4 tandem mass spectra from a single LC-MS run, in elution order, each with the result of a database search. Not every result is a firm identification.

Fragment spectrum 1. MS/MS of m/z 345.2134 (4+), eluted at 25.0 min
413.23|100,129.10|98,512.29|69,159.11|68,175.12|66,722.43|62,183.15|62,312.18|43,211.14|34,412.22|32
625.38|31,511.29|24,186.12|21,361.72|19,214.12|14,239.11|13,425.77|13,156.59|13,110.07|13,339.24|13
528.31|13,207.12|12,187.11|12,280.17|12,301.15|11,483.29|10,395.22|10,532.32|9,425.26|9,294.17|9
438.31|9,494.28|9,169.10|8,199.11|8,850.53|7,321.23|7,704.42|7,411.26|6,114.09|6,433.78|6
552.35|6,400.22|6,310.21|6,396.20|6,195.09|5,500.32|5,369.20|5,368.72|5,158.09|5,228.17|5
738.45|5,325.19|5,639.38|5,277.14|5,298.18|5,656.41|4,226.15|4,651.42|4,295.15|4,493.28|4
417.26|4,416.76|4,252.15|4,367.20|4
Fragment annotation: y1 +R (175.12), y2 +H (312.18), y2(2+) (156.59), y3 +T (413.23), y3(2+) (207.12), y4 +V (512.29), y5 +L (625.38), y6 +P (722.43), y6(2+) (361.72), y7 +K (850.53), y7(2+) (425.77), y9(2+) +NV (532.32), b5 (528.31), b6 +K (656.41), b8(2+) +PL (433.78), y1-NH3 (158.09), y2-H2O (294.17), y2-NH3 (295.15), y3-H2O (395.22), y3-NH3 (396.20), y4-H2O (494.28), y6-H2O (704.42), y7-H2O(2+) (416.76), b2-NH3 (199.11), b3-NH3 (298.18), b4-NH3 (412.22), b5-NH3 (511.29), b6-NH3 (639.38), b7-NH3(2+) (368.72), b8-NH3(2+) (425.26), a5 (500.32), internal-SV-CO (159.11), internal-SV-H2O (169.10), internal-PL-CO (183.15), internal-VN-CO (186.12), internal-SV (187.11), internal-PL (211.14), internal-VN (214.12), internal-KP (226.15), internal-VK (228.17), internal-TH (239.11), internal-SVN (301.15), internal-PLV (310.21), internal-KPL (339.24), internal-SVNV (400.22), internal-VKPL (438.31), imm(H) (110.07), y7-H2O(2+)+i (417.26)
Best candidate: KSVNVKPLVTHR
Certainty: 99%
Lower-ranked matches: none
Mods: none | Source protein: Sorbitol dehydrogenase (SORD, Q00796)

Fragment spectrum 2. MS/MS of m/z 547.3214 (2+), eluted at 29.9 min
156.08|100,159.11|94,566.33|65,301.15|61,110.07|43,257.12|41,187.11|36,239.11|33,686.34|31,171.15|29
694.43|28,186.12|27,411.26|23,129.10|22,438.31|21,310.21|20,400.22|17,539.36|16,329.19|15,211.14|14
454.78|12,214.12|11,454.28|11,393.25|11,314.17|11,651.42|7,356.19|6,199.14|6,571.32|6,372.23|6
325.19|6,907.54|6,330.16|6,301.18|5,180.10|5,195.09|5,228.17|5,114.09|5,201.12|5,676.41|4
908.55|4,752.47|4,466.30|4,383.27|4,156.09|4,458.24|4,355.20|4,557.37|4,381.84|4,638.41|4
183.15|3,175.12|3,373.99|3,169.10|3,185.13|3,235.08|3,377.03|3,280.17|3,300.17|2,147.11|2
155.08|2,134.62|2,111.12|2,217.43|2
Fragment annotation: y1 +H (156.08), y2 +T (257.12), y3 +V (356.19), y5 +PL (566.33), y6 +K (694.43), y8 +NV (907.54), y8(2+) (454.28), b2 +SV (187.11), b3 +N (301.15), b4 +V (400.22), y2-H2O (239.11), y6-H2O (676.41), b2-H2O (169.10), a2 (159.11), a4 (372.23), internal-PL-CO (183.15), internal-VN-CO (186.12), internal-VT (201.12), internal-PL (211.14), internal-VN (214.12), internal-VK (228.17), internal-PLV (310.21), internal-PLVT (411.26), internal-VKPL (438.31), imm(H) (110.07), y8(2+)+i (454.78)
Best candidate: SVNVKPLVTH
Certainty: 99%
Lower-ranked matches: none
Mods: none | Source protein: Sorbitol dehydrogenase (SORD, Q00796)

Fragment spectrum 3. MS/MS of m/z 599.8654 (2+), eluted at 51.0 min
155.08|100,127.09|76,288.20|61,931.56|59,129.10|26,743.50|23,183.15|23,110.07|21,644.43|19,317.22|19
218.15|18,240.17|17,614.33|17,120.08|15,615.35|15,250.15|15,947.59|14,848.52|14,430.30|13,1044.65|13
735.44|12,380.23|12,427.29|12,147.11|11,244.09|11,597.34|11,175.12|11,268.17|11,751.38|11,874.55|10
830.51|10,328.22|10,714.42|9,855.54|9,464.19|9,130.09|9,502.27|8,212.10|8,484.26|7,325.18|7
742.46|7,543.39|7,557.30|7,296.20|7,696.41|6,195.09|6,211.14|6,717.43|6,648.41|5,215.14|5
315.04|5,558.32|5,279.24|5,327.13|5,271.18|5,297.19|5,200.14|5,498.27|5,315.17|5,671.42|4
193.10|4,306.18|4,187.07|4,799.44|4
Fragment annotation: y1 +K (147.11), y2 +A (218.15), y3 +V (317.22), y4 +L (430.30), y5 +L (543.39), y6 +T (644.43), y7 +V (743.50), y8 +M (874.55), y9 +G (931.56), y10 +I (1044.65), b2 +GP (155.08), b3 +I (268.17), b4 +G (325.18), y1-H2O (129.10), y1-NH3 (130.09), y2-H2O (200.14), b3-H2O (250.15), a2 (127.09), a3 (240.17), a4 (297.19), internal-PI-CO (183.15), internal-PI (211.14), internal-TL (215.14), internal-TLL (328.22), internal-VTLL (427.29), internal-PIGMV (498.27)
Best candidate: GPIGMVTLLVAK
Certainty: 99%
Lower-ranked matches: none
Mods: none | Source protein: Sorbitol dehydrogenase (SORD, Q00796)

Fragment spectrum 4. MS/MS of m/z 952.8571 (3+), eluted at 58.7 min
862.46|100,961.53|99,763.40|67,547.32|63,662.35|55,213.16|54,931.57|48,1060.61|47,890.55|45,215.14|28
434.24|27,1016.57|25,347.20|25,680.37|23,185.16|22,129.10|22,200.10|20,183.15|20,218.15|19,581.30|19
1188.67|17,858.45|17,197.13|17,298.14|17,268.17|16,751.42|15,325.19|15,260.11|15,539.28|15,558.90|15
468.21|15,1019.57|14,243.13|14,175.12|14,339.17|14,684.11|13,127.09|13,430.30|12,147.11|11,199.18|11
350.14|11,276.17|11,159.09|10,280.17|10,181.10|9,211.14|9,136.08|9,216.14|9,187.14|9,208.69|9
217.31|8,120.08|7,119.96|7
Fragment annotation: y1 +R (175.12), y2 +T (276.17), y3 +A (347.20), y4 +S (434.24), y5 +L (547.32), y6 +D (662.35), y7 +T (763.40), y8 +V (862.46), y9 +V (961.53), y10 +V (1060.61), y11 +Q (1188.67), y17-H2O(2+) (858.45), internal-PI-CO (183.15), internal-LV-CO (185.16), internal-TL-CO (187.14), internal-TL-H2O (197.13), internal-AQ (200.10), internal-PI (211.14), internal-LV (213.16), internal-TL (215.14), internal-GPI (268.17), internal-GPIG (325.19)
Best candidate: AGPIGMVTLLVAKAM[Oxidation]GAAQVVVTDLSATR
Certainty: 45%
Lower-ranked matches: AGPIGM[Oxidation]VTLLVAKAMGAAQVVVTDLSATR (prob. 45%)
These differ only in where the modification sits.
Source protein: Sorbitol dehydrogenase (SORD, Q00796)

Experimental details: In terms of species, the sample is from Homo sapiens. Fragmentation was done with HCD.